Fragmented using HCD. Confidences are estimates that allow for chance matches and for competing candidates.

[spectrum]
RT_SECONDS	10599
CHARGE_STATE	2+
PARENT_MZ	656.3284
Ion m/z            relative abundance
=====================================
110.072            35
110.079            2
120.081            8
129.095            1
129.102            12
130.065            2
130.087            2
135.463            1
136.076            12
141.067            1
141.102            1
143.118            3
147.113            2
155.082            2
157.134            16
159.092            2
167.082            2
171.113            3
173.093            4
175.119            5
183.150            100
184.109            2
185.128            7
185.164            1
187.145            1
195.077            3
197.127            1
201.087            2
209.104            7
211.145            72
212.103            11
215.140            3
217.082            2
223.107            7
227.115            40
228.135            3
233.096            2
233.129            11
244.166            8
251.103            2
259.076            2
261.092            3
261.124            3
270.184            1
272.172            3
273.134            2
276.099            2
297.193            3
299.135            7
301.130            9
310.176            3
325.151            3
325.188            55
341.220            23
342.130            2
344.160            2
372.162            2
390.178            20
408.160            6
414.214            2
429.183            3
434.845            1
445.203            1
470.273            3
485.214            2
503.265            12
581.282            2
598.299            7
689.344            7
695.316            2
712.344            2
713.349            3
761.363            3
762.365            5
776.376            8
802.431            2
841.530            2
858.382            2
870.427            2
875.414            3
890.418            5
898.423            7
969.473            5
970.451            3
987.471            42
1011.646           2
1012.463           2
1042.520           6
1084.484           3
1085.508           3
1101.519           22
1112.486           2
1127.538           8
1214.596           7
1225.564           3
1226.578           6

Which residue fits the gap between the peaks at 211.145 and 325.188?
The gap is 114.043, which matches asparagine (N), residue mass 114.043.

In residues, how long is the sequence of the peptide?
Length: 11 residues.

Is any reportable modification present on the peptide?
None to report.

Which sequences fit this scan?
PLNPNSWLYHA
ID confidence: 0.99
Other possibilities: none

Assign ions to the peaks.
183.150 (a2), 211.145 (b2), 325.188 (b3), 987.471 (y8), 227.115 (y2), 110.072 (H immonium), 1101.519 (y9), 390.178 (y3), 503.265 (y4), 136.076 (Y immonium), 212.103 (int(NP)), 301.130 (int(YH)), 776.376 (y6), 299.135 (int(PNS)), 689.344 (y5), 598.299 (int(PNSWL)), 1214.596 (y10), 209.104 (y2-H2O), 890.418 (y7), 228.135 (int(LN)), 761.363 (int(PNSWLY)), 1084.484 (y9-NH3), 970.451 (y8-NH3), 297.193 (a3), 414.214 (int(LYH)), 485.214 (int(PNSW)), 273.134 (int(YH-CO)), 184.109 (int(NP-CO)), 159.092 (W immonium)

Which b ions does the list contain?
b2 and b3.

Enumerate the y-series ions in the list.
y2, y3, y4, y5, y6, y7, y8, y9 and y10.

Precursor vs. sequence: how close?
The calculated m/z equals 656.3277; accordingly, the error equals +1.1 ppm.